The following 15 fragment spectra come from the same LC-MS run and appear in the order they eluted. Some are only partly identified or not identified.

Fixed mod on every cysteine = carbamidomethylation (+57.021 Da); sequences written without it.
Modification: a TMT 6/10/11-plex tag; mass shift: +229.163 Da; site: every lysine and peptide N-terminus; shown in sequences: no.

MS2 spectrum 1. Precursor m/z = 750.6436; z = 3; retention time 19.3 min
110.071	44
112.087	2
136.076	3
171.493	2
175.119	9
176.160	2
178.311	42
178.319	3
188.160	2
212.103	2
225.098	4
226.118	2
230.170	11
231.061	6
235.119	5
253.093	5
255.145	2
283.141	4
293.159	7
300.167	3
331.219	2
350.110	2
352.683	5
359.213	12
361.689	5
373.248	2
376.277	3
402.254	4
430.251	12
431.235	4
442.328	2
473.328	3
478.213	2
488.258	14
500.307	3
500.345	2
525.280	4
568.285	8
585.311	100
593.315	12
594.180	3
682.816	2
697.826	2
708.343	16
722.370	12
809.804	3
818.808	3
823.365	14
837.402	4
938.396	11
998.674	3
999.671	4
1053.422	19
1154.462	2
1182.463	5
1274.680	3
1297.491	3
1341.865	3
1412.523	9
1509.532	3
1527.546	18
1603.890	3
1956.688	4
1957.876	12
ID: EAYDDDDEDDDHPGGAQR selected as M+1 (99%)
Order taken from the database: G15-Q17
Assigned peaks: 585.311 (y6) | 110.071 (imm H) | 1053.422 (b7) | 1527.546 (b11) | 708.343 (b4) | 823.365 (b5) | 488.258 (y5) | 359.213 (b1) | 722.370 (y7) | 430.251 (b2) | 593.315 (b3) | 230.170 (cleaved tag) | 938.396 (b6) | 175.119 (y1) | 1412.523 (b10) | 568.285 (y6-NH3) | 293.159 (y6^2) | 231.061 (internal DD) | 1182.463 (b8) | 253.093 (internal DH) | 235.119 (internal HP) | 361.689 (y7^2) | 402.254 (a2) | 837.402 (y8) | 431.235 (y4) | 225.098 (internal DH-CO) | 283.141 (internal PGGA) | 1297.491 (b9) | 1509.532 (b11-H2O) | 136.076 (imm Y) | 331.219 (a1) | 212.103 (internal PGG) | 112.087 (imm R-NH3)

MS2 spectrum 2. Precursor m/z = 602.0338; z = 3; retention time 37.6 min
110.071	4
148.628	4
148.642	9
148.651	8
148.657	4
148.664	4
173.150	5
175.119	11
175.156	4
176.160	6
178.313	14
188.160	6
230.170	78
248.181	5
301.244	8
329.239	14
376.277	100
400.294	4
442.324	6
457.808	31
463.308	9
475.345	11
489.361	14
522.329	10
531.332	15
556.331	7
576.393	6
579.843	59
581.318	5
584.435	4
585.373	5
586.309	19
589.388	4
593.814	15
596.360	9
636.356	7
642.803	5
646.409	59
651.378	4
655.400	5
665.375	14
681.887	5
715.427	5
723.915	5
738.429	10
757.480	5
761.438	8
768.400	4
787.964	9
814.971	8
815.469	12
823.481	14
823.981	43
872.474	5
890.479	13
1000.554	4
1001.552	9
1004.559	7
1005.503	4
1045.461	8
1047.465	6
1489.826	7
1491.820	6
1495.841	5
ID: VIKDEN[+0.9840]GNVK (99%)
Order taken from the database: none
Assigned peaks: 376.277 (y1) | 230.170 (cleaved tag) | 646.409 (y4) | 579.843 (b6^2) | 457.808 (b4^2) | 665.375 (b8^2) | 329.239 (b1) | 890.479 (y6) | 475.345 (y2) | 738.429 (y9^2) | 522.329 (b5^2) | 596.360 (p-NH3^3) | 761.438 (y5) | 301.244 (a1) | 442.324 (b2) | 681.887 (y8^2) | 872.474 (y6-H2O) | 400.294 (b3^2) | 1005.503 (y7) | 589.388 (y3)

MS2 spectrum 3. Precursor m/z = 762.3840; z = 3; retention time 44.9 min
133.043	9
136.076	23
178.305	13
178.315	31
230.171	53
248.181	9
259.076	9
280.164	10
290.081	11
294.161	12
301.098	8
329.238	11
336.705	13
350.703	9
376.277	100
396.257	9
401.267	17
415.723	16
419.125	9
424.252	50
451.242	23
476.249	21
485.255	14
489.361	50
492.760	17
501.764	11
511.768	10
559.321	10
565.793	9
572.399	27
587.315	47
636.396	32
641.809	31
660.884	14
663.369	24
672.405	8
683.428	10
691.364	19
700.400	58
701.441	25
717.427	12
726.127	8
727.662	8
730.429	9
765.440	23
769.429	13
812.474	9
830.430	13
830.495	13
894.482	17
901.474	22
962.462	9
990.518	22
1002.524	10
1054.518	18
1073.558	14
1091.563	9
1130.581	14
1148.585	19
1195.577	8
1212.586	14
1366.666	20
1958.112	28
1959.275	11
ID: unidentified

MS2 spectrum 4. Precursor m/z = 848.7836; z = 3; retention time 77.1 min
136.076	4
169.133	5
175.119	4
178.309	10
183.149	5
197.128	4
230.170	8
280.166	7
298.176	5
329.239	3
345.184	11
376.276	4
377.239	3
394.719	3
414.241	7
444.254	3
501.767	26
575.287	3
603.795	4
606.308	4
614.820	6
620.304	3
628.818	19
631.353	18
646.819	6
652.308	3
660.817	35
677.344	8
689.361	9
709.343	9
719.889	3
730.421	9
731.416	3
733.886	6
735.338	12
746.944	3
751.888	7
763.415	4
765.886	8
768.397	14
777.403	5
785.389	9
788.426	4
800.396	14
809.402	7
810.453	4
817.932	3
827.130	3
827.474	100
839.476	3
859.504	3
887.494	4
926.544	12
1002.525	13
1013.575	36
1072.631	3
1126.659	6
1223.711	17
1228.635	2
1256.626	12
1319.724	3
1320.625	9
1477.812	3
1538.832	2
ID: RGMDVVDM[+15.9949]GNPLSVPVGGATLGR selected as M+1 (99%)
Order taken from the database: R1-D4, G17-G22
Assigned peaks: 827.474 (y9) | 1013.575 (y11) | 660.817 (b10^2) | 501.767 (b7^2) | 631.353 (y7) | 1223.711 (y13) | 800.396 (b13-H2O^2) | 1002.525 (b7) | 1256.626 (b10-CH4SO) | 926.544 (y10) | 345.184 (b4^2) | 1320.625 (b10) | 689.361 (b4) | 709.343 (b11^2) | 730.421 (y8) | 765.886 (b12^2) | 230.170 (cleaved tag) | 809.402 (b13^2) | 414.241 (y9^2) | 280.166 (internal PLS-H2O) | 1126.659 (y12) | 298.176 (internal PLS) | 169.133 (internal VP-CO) | 810.453 (y9-NH3) | 788.426 (b5) | 603.795 (b9^2) | 887.494 (b6) | 175.119 (y1) | 197.128 (internal VP) | 444.254 (b6^2) | 652.308 (b10-NH3^2) | 1477.812 (y16-CH4SO) | 859.504 (a6) | 575.287 (b8^2) | 394.719 (b5^2)

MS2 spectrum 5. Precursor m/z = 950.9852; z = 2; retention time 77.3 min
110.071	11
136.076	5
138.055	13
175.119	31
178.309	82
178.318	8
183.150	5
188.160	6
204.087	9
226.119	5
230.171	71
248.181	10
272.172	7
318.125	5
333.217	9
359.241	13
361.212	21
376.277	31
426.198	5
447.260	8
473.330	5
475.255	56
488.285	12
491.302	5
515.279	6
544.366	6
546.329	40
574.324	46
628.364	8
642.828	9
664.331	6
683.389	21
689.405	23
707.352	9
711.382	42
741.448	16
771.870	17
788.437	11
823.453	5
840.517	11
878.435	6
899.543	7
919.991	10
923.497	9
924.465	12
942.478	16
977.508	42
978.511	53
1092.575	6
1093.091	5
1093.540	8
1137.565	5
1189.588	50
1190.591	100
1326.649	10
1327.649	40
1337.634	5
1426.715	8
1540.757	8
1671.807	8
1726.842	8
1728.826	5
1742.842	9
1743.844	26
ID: MNVHPDVNFEELAR selected as M+1 (99%)
Order taken from the database: P5-D6, N8-E10, L12-A13
Assigned peaks: 1190.591 (y10 M+1) | 230.171 (cleaved tag) | 475.255 (b2) | 978.511 (y8 M+1) | 1189.588 (y10) | 574.324 (b3) | 711.382 (b4) | 977.508 (y8) | 1327.649 (y11 M+1) | 546.329 (a3) | 175.119 (y1) | 683.389 (a4) | 361.212 (b1) | 359.241 (y3) | 488.285 (y4) | 110.071 (imm H) | 1326.649 (y11) | 333.217 (a1) | 447.260 (a2) | 878.435 (y7) | 426.198 (internal PDVN)

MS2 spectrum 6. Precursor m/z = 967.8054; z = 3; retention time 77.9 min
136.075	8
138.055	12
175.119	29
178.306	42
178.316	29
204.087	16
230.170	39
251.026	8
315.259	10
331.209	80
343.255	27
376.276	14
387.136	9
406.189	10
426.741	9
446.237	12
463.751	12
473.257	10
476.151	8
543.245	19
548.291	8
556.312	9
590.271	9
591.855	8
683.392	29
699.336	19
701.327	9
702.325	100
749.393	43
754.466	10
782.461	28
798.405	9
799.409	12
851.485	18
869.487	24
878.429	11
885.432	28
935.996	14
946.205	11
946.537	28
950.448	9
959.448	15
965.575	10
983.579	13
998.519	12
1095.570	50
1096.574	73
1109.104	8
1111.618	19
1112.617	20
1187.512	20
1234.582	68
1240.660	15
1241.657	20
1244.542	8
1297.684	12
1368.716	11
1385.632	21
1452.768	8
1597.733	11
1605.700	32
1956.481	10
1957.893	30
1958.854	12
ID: LPENVSLEEGAM[+15.9949]CEPLSVGVHACR selected as M+2 (99%)
Order taken from the database: P2-N4, L7-E8, M12-E14, G19-V20, A22-C23
Assigned peaks: 1096.574 (y10 M+1) | 1095.570 (y10) | 230.170 (cleaved tag) | 683.392 (b4) | 175.119 (y1) | 782.461 (b5) | 885.432 (y8) | 343.255 (b1) | 869.487 (b6) | 1112.617 (b8 M+1) | 1241.657 (b9 M+1) | 1111.618 (b8) | 543.245 (y4) | 699.336 (y6) | 851.485 (b6-H2O) | 1240.660 (b9) | 1297.684 (b10) | 799.409 (y7 M+1) | 998.519 (y9) | 1368.716 (b11) | 406.189 (y3) | 315.259 (a1) | 754.466 (a5) | 387.136 (internal CEP) | 798.405 (y7) | 548.291 (y10^2)

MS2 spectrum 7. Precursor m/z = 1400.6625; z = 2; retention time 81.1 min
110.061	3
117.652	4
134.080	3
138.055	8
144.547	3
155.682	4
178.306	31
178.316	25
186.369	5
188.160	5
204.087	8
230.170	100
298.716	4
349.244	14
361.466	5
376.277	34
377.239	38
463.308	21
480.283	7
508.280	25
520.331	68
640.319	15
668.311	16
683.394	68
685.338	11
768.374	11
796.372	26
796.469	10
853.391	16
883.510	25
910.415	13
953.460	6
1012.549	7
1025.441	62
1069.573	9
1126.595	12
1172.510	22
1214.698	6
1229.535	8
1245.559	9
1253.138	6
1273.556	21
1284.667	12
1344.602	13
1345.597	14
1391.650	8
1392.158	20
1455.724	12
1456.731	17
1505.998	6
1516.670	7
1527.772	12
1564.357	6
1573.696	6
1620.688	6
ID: FMCQGGDFTAGNGTGGESIYGSK selected as M+1 (80%); alternatively FMCQGGDFTAGN[+0.9840]GTGGESIYGSK (15%)
The 1 Da shift has two readings: isotope or deamidation.
Assigned peaks for the first candidate: 230.170 (cleaved tag) | 683.394 (y4) | 520.331 (y3) | 1025.441 (b7) | 377.239 (b1) | 376.277 (y1) | 796.372 (b4) | 508.280 (b2) | 883.510 (y6) | 1172.510 (b8) | 463.308 (y2) | 1273.556 (b9) | 1392.158 (p-NH3^2 M+1) | 1456.731 (y13 M+1) | 668.311 (b3) | 853.391 (b5) | 640.319 (a3) | 1345.597 (b10 M+1) | 349.244 (a1) | 1344.602 (b10) | 910.415 (b6) | 1126.595 (y9) | 1284.667 (y11) | 1455.724 (y13) | 768.374 (a4) | 1245.559 (a9) | 1069.573 (y8) | 1391.650 (p-NH3^2) | 480.283 (a2) | 1012.549 (y7)

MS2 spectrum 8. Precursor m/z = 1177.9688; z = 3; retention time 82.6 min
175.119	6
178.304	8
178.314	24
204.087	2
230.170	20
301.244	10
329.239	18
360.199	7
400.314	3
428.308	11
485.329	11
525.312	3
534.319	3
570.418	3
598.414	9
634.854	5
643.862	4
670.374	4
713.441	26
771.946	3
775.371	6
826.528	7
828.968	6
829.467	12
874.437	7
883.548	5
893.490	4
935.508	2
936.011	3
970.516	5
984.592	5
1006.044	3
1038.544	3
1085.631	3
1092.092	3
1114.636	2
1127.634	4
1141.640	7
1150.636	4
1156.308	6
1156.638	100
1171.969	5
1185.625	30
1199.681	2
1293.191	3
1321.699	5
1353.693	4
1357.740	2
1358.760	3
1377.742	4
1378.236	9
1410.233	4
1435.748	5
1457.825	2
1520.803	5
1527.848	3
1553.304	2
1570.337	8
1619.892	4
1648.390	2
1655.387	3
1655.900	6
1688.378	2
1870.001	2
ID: VVGIDLGTTNSAVAAM[+15.9949]EGGKPTIVTNAEGQR selected as M+1 (98%)
Order taken from the database: T9-N10, S11-A14, A15-M16, P21-I23, T25-E28, G29-Q30
Assigned peaks: 1156.638 (p-CH4SO^3 M+1) | 1185.625 (y11) | 713.441 (b5) | 230.170 (cleaved tag) | 329.239 (b1) | 829.467 (y14^2 M+1) | 428.308 (b2) | 485.329 (b3) | 301.244 (a1) | 598.414 (b4) | 360.199 (y3) | 826.528 (b6) | 874.437 (y8) | 828.968 (y14^2) | 1156.308 (p-CH4SO^3) | 175.119 (y1) | 775.371 (y7) | 1171.969 (p-NH3^3) | 984.592 (b8) | 883.548 (b7) | 893.490 (y15^2) | 570.418 (a4) | 1527.848 (b14) | 771.946 (y12^2) | 400.314 (a2) | 1199.681 (b10)

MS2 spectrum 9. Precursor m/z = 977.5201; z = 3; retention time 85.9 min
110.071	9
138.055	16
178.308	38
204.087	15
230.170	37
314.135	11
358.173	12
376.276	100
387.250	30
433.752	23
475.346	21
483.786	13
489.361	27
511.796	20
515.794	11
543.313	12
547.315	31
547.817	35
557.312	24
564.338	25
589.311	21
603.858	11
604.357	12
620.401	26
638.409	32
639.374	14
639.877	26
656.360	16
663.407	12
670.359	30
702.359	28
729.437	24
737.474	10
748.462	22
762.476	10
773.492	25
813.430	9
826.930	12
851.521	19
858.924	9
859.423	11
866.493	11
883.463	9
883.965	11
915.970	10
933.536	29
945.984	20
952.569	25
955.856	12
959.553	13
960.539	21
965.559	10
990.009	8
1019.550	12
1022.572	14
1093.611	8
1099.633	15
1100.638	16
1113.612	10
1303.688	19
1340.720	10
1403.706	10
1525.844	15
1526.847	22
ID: LISGEHVGALAMSEPNAGSDVVGMK selected as M+3 (99%)
Order taken from the database: L1-E5, M12-E14, P15-D20, G23-M24
Assigned peaks: 376.276 (y1) | 230.170 (cleaved tag) | 547.817 (b9^2 M+1) | 547.315 (b9^2) | 639.877 (b11^2 M+1) | 564.338 (y3) | 729.437 (b5) | 433.752 (b6^2) | 511.796 (b8^2) | 1303.688 (y11) | 639.374 (b11^2) | 604.357 (b10^2 M+1) | 663.407 (y4) | 603.858 (b10^2) | 866.493 (b6) | 314.135 (internal SEP) | 965.559 (b7) | 762.476 (y5) | 110.071 (imm H)

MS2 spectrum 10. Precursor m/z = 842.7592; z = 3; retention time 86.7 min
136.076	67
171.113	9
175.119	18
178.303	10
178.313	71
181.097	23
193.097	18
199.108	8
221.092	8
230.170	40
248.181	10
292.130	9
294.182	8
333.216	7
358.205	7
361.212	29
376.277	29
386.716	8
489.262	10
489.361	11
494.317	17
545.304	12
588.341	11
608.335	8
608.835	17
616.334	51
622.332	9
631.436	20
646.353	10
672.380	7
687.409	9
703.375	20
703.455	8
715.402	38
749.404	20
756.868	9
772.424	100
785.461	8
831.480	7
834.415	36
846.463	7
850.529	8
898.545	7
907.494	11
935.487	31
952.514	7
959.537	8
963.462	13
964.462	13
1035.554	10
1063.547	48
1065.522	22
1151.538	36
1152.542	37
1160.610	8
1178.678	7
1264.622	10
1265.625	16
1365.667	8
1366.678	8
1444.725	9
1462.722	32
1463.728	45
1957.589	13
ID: MPSAVGYQPTLSTEMGTLQER selected as M+1 (99%)
Order taken from the database: P2-A4, S12-T13, T17-E20
Assigned peaks: 772.424 (b6) | 136.076 (imm Y) | 616.334 (b4) | 1063.547 (b8) | 1463.728 (y13 M+1) | 230.170 (cleaved tag) | 715.402 (b5) | 1152.542 (y10 M+1) | 1151.538 (y10) | 834.415 (y7) | 1462.722 (y13) | 935.487 (b7) | 361.212 (b1) | 181.097 (internal PT-H2O) | 703.375 (y6) | 193.097 (internal GY-CO) | 175.119 (y1) | 1265.625 (y11 M+1) | 964.462 (y8 M+1) | 963.462 (y8) | 907.494 (a7) | 588.341 (a4) | 646.353 (y5) | 1264.622 (y11) | 1035.554 (a8) | 687.409 (a5) | 171.113 (internal AV) | 292.130 (internal YQ) | 1444.725 (b12-NH3) | 1366.678 (y12 M+1) | 199.108 (internal PT) | 1160.610 (b9) | 1365.667 (y12) | 221.092 (internal GY) | 333.216 (a1)

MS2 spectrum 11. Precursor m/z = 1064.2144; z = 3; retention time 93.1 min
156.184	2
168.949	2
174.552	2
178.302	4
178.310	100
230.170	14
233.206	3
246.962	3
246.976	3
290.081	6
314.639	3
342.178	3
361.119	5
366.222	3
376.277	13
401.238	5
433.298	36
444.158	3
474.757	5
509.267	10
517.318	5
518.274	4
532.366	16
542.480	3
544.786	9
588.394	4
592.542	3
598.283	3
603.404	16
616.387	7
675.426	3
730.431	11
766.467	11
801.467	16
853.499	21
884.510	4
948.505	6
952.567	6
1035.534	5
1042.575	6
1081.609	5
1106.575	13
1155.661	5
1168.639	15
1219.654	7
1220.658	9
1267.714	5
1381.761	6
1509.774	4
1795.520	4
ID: ISSVNAM[+15.9949]SALCEATGANVSEVSYAVGK selected as M+1 (99%)
Order taken from the database: I1-S3, C11-A16
Assigned peaks: 433.298 (y2) | 853.499 (y6) | 801.467 (b6) | 532.366 (y3) | 603.404 (y4) | 1168.639 (y9) | 230.170 (cleaved tag) | 376.277 (y1) | 1106.575 (b9) | 730.431 (b5) | 766.467 (y5) | 1220.658 (b10 M+1) | 1219.654 (b10) | 616.387 (b4) | 948.505 (b7) | 1042.575 (b9-CH4SO) | 290.081 (internal CE) | 952.567 (y7) | 1381.761 (y11) | 1081.609 (y8) | 1155.661 (b10-CH4SO) | 517.318 (b3) | 1035.534 (b8) | 1267.714 (y10) | 361.119 (internal CEA) | 588.394 (a4) | 884.510 (b7-CH4SO) | 342.178 (internal GANV)

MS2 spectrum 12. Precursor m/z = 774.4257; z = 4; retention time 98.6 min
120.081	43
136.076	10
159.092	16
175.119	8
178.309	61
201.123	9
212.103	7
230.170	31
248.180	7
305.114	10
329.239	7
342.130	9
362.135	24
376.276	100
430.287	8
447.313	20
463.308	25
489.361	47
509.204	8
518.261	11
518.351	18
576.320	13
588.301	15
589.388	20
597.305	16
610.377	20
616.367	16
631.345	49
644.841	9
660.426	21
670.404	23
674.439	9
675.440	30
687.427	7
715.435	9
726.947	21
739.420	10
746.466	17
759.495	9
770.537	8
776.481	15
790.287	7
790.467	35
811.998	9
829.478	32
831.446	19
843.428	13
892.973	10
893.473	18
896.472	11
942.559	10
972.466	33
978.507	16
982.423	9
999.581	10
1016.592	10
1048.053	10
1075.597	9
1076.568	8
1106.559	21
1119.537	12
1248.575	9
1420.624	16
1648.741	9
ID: SLWVGGIGPNVSKDDLEEEFSK selected as M+1 (99%)
Order taken from the database: S1-L2, P9-V11, S12-E18
Assigned peaks: 376.276 (y1) | 120.081 (imm F) | 829.478 (b6) | 230.170 (cleaved tag) | 463.308 (y2) | 610.377 (y3) | 893.473 (y11^2 M+1) | 616.367 (b3) | 159.092 (imm W) | 892.973 (y11^2) | 942.559 (b7) | 999.581 (b8) | 739.420 (y4) | 1048.053 (y14^2) | 715.435 (b4) | 1076.568 (y15^2) | 430.287 (b2)

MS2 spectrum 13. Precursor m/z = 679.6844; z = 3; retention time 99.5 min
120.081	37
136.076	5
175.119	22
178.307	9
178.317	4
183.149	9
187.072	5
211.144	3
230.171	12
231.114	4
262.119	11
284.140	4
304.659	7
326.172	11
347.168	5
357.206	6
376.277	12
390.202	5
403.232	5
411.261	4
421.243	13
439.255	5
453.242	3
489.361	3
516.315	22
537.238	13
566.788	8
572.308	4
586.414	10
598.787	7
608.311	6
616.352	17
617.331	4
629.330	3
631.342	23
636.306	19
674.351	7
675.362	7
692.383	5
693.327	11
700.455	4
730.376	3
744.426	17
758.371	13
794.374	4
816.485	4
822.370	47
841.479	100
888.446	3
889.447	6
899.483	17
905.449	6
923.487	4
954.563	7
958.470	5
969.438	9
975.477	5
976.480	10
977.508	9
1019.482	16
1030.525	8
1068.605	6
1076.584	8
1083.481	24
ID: CM[+15.9949]VGEFNLPLDIIDR (99%)
Termini: one end was not made by the enzyme
Order taken from the database: I13-D14
Assigned peaks: 841.479 (y7) | 822.370 (b5) | 120.081 (imm F) | 1083.481 (b7) | 631.342 (y5) | 516.315 (y4) | 175.119 (y1) | 636.306 (b3) | 744.426 (y6) | 1019.482 (b7-CH4SO) | 537.238 (b2) | 758.371 (b5-CH4SO) | 421.243 (y7^2) | 230.171 (cleaved tag) | 693.327 (b4) | 326.172 (internal PLD) | 262.119 (internal FN) | 969.438 (b6) | 183.149 (internal LP-CO) | 954.563 (y8) | 1068.605 (y9) | 608.311 (a3) | 403.232 (y3) | 187.072 (internal GE) | 439.255 (internal LPLD) | 390.202 (b1) | 794.374 (a5) | 572.308 (b3-CH4SO) | 629.330 (b4-CH4SO) | 211.144 (internal LP)

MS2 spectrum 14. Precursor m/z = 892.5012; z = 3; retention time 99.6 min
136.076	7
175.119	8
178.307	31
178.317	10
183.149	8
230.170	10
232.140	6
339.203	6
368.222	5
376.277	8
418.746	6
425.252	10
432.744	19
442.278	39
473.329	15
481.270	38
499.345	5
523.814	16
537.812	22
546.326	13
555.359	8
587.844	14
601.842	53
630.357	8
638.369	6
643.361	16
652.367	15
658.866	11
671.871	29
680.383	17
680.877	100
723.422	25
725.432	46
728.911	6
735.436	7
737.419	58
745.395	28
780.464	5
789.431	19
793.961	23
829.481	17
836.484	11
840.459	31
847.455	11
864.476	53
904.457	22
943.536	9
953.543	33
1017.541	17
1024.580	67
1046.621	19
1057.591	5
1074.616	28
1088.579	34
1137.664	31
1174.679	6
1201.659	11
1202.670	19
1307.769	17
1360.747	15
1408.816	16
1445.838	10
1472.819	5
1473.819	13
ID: RSVYEPLQTGLIAIDSM[+15.9949]IPIGR selected as M+1 (99%)
Order taken from the database: R1-Y4, S16-M17, P19-I20
Assigned peaks: 680.877 (b10^2) | 1024.580 (y10-CH4SO) | 737.419 (b11^2) | 864.476 (b5) | 601.842 (b8^2) | 725.432 (y7-CH4SO) | 442.278 (y4) | 481.270 (b6^2) | 1088.579 (y10) | 953.543 (y9-CH4SO) | 840.459 (y8-CH4SO) | 1137.664 (y11-CH4SO) | 671.871 (b10-H2O^2) | 1074.616 (b7) | 793.961 (b12^2) | 537.812 (b7^2) | 904.457 (y8) | 432.744 (b5^2) | 1202.670 (b8) | 1046.621 (a7) | 789.431 (y7) | 1307.769 (y13-CH4SO) | 829.481 (b13^2) | 1017.541 (y9) | 1408.816 (y14-CH4SO) | 643.361 (b9-H2O^2) | 1360.747 (b10) | 652.367 (b9^2) | 1473.819 (b11) | 847.455 (b5-NH3) | 836.484 (a5) | 1201.659 (y11) | 425.252 (y4-NH3) | 1445.838 (a11) | 230.170 (cleaved tag) | 943.536 (b15^2) | 555.359 (y5) | 175.119 (y1) | 136.076 (imm Y) | 735.436 (b4) | 1174.679 (a8) | 232.140 (y2) | 339.203 (internal PLQ) | 728.911 (b11-NH3^2) | 1057.591 (b7-NH3) | 368.222 (b4^2) | 1472.819 (y14)

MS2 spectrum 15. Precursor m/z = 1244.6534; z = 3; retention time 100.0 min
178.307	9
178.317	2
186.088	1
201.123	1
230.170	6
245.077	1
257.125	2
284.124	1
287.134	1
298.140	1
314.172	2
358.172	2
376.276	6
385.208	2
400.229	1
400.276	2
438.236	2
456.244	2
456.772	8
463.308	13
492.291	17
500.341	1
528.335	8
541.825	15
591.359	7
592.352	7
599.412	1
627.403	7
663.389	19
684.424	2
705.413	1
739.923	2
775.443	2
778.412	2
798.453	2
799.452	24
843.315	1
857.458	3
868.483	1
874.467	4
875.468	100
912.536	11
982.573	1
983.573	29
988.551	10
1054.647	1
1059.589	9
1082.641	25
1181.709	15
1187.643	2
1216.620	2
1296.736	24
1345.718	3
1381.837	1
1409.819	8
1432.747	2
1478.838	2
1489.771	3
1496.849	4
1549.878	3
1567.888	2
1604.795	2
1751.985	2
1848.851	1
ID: GLQVGDLAVVDISATTIDEDGSTGQAIPDAESK selected as M+1 (99%)
Order taken from the database: G1-L2, T15-I17, D18-E19, T23-G24
Assigned peaks: 875.468 (y6) | 983.573 (b8) | 1082.641 (b9) | 1296.736 (b11) | 799.452 (b6) | 663.389 (y4) | 1181.709 (b10) | 463.308 (y2) | 912.536 (b7) | 988.551 (y7) | 1059.589 (y8) | 528.335 (b3) | 1409.819 (b12) | 627.403 (b4) | 592.352 (y3) | 230.170 (cleaved tag) | 376.276 (y1) | 1496.849 (b13) | 857.458 (y6-H2O) | 1489.771 (y13) | 1345.718 (y11) | 1549.878 (b14-H2O) | 400.276 (b2) | 314.172 (internal VVD) | 778.412 (y5) | 1567.888 (b14) | 1751.985 (b16-H2O) | 1478.838 (b13-H2O) | 684.424 (b5) | 438.236 (y6^2) | 385.208 (internal VGDL) | 257.125 (internal GQA) | 1187.643 (y9) | 358.172 (internal TGQA) | 1604.795 (y14) | 1432.747 (y12) | 287.134 (internal TGQ) | 245.077 (internal DE) | 284.124 (internal PDA) | 186.088 (internal GQ) | 201.123 (internal IS) | 599.412 (a4) | 1848.851 (y16) | 1054.647 (a9) | 500.341 (a3)

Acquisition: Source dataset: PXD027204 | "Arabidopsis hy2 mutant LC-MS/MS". Material from Arabidopsis thaliana was analysed. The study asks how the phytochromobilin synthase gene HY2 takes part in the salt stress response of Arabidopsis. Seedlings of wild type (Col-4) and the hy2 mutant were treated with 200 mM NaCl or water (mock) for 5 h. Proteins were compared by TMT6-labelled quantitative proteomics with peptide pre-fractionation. Conditions of this sample: strain: Col-4; material: seedlings; genotype: wild type; medium: half-strength Murashige and Skoog, 1% sucrose, agar; fraction: 5. The peptides come from proteins digested with trypsin. The instrument in this experiment was Orbitrap Fusion Lumos; ions were fragmented by HCD.